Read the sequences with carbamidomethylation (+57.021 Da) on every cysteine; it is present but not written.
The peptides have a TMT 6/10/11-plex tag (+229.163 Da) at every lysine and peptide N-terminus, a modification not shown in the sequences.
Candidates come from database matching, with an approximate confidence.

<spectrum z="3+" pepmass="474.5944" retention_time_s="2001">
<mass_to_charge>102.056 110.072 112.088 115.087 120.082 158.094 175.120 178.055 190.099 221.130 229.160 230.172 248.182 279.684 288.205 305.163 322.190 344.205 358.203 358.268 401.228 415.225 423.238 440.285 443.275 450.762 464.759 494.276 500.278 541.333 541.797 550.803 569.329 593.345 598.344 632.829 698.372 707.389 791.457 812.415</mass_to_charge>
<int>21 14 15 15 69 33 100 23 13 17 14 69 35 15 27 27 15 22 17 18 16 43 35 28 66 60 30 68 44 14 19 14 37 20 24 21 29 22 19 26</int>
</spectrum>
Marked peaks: y1 = 175.12 | y2 = 322.19 | y3 = 423.24 | y4 = 494.28 | y5 = 593.35 | y6 = 707.39 | b2^2+ = 229.16 | b4^2+ = 358.20 | b5^2+ = 415.23 | b6^2+ = 464.76 | b7^2+ = 500.28 | b8^2+ = 550.80 | y1-17 = 158.09 | y2-17 = 305.16 | b2-17 = 440.29 | b3-17 = 569.33 | b4-17 = 698.37 | b5-17 = 812.42 | b8-18^2+ = 541.80 | E immonium = 102.06 | R-17 immonium = 112.09 | F immonium = 120.08 | tag ion = 230.17
Likeliest peptide: AREENVATFR
How sure: high
Other candidates: none close
Modifications: only the fixed ones
Molecular formula: C58[13C]4H101N18[15N]O19
Calculated monoisotopic mass: 1420.7626 Da
Mass error: -0.8 ppm
Intensity explained: 65%
Bond coverage: 7 of 9
Order taken from the database: A1-R2

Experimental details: The study covers Homo sapiens and Rattus norvegicus. The digestion used trypsin. Measured on Orbitrap Fusion Lumos (HCD).